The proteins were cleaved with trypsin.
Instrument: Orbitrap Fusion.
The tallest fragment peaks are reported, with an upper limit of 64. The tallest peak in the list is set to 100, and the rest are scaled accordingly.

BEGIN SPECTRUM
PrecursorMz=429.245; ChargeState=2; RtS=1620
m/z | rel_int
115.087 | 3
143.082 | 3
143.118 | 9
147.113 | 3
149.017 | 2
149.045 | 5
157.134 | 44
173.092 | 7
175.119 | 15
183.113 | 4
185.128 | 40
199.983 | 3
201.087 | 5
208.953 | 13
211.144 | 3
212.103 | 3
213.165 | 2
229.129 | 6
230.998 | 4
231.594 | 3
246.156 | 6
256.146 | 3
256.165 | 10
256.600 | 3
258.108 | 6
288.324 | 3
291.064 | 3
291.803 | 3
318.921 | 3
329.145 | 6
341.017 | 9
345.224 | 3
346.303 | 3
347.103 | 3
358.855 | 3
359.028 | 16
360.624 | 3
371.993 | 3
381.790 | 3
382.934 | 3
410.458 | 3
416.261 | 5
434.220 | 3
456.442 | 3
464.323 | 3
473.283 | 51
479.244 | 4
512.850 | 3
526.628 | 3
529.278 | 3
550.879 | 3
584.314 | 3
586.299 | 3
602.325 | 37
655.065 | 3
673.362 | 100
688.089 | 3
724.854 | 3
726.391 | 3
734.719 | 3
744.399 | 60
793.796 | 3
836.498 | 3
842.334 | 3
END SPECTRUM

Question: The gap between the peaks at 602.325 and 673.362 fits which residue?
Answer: The gap comes to 71.037. The residue that fits is alanine (A), residue mass 71.037.

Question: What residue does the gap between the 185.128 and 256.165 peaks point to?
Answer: gap=71.037; residue=alanine (A); residue mass=71.037

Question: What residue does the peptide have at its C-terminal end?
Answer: R (arginine).

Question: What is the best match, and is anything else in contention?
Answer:
#1 IAAEGAVAR | secure, 99%

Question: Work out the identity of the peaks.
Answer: 175.119 -> y1+; 246.156 -> y2+; 345.224 -> y3+; 416.261 -> y4+; 473.283 -> y5+; 602.325 -> y6+; 673.362 -> y7+; 744.399 -> y8+; 185.128 -> b2+; 256.165 -> b3+; 229.129 -> y2-NH3+; 584.314 -> y6-H2O+; 726.391 -> y8-H2O+; 157.134 -> a2+; 115.087 -> int. AA-CO; 143.082 -> int. AA; 173.092 -> int. AE-CO; 201.087 -> int. AE; 258.108 -> int. AEG; 329.145 -> int. AAEG

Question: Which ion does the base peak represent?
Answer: Ion y7+ is the peak at m/z 673.362: the last 7 residues (AEGAVAR), charge 1+.